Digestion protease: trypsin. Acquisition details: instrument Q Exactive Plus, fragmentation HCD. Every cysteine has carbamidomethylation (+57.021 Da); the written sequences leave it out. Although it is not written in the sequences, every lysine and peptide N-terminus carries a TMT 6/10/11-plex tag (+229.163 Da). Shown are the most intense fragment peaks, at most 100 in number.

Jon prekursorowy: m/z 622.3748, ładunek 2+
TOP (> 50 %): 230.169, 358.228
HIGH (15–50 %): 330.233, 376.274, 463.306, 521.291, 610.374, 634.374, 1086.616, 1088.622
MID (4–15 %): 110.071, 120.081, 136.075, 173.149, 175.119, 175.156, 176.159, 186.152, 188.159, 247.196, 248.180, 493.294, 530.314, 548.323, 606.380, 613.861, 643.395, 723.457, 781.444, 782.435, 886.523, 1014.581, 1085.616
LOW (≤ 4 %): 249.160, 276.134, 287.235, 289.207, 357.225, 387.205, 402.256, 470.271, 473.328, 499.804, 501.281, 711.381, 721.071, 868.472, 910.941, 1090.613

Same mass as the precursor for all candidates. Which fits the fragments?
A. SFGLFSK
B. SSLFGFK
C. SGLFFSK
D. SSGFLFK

Choose A, SFGLFSK.

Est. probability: 0.85
Ion assignments: {"F immonium": 120.08, "tag ion": 230.17, "a1": 289.21, "y1": 376.27, "y2": 463.31, "a3": 493.29, "b3": 521.29, "a4": 606.38, "y3": 610.37, "precursor-NH3²⁺": 613.86, "b4": 634.37, "y4": 723.46, "b5": 781.44, "b6": 868.47}